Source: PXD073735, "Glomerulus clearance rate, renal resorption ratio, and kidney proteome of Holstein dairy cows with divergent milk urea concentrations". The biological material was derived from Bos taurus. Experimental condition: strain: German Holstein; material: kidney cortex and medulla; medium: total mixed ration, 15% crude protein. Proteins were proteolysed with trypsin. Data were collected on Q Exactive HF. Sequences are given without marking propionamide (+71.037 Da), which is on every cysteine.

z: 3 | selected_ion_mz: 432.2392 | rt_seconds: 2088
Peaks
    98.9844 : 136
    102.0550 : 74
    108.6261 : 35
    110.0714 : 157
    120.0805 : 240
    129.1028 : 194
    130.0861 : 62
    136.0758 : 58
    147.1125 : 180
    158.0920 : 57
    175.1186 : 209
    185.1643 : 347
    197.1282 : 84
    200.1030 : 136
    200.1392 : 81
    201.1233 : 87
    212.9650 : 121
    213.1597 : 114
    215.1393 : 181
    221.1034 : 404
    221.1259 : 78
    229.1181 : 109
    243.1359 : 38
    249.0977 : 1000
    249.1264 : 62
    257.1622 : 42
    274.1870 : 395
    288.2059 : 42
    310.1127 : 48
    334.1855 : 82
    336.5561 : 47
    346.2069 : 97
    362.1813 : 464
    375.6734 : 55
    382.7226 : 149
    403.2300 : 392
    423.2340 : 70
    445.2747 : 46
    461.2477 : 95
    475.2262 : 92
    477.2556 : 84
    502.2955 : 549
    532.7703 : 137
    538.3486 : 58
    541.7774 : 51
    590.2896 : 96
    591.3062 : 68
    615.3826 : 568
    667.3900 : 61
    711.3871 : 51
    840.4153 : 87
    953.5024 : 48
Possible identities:
* IVELEEHVAQK | confident
Chemical formula: C57H95N15O19
Monoisotopic mass: 1293.6929 Da
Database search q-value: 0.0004
Identified fragments: 147.1125 (y1) | 346.2069 (y3) | 445.2747 (y4) | 711.3871 (y6) | 840.4153 (y7) | 953.5024 (y8) | 477.2556 (y8(2+)) | 541.7774 (y9(2+)) | 591.3062 (y10(2+)) | 213.1597 (b2) | 129.1028 (y1-H2O) | 130.0861 (y1-NH3) | 257.1622 (y2-H2O) | 532.7703 (y9-H2O(2+)) | 185.1643 (a2) | 102.0550 (E immonium) | 110.0714 (H immonium)